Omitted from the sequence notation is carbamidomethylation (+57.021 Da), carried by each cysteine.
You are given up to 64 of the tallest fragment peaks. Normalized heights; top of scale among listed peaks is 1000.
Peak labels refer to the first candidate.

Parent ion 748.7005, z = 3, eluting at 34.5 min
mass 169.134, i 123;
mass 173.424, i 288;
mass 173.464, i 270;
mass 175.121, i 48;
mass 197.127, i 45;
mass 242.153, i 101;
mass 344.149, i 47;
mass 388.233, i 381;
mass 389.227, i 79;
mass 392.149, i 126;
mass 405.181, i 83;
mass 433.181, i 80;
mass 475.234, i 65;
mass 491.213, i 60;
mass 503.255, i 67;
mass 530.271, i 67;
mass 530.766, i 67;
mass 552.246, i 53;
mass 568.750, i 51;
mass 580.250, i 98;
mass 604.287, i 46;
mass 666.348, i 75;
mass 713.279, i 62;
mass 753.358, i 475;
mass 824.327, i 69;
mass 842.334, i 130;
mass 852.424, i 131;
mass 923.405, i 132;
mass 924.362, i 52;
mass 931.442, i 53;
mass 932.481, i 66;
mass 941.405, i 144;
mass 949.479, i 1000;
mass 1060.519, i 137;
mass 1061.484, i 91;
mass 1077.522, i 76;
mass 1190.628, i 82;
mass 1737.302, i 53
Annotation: y1 at 175.12, int(LQ) at 242.15, int(EDV) at 344.15, y4 at 388.23, int(FED) at 392.15, b4-H2O at 433.18, y9++ at 475.23, y5 at 503.26, y10-H2O++ at 530.27, y10-NH3++ at 530.77, b5-H2O at 580.25, y7 at 753.36, b7-H2O at 824.33, b7 at 842.33, y8 at 852.42, b8 at 941.41, y9 at 949.48, y10-NH3 at 1060.52, y10 at 1077.52, y11 at 1190.63
Peptide: ETGYFEDVILQPVSYDGGVR, high
Modifications: none; Precursor error: +2.2 ppm; Share of listed intensity explained: 67%; From protein: Outer membrane protein, OMP85 family (HMPREF0397_1768, D5REY3); Residues: 72-91; Measured neutral mass: 2243.080 Da

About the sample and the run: organism=Fusobacterium nucleatum subsp. nucleatum ATCC 23726. Proteins alkylated, acetone precipitated and trypsin digested; peptides desalted and analysed by nano LC-MS/MS on an Orbitrap Fusion with PicoView ion source. Peptides were produced with trypsin as the protease. Measured on Orbitrap Fusion (HCD).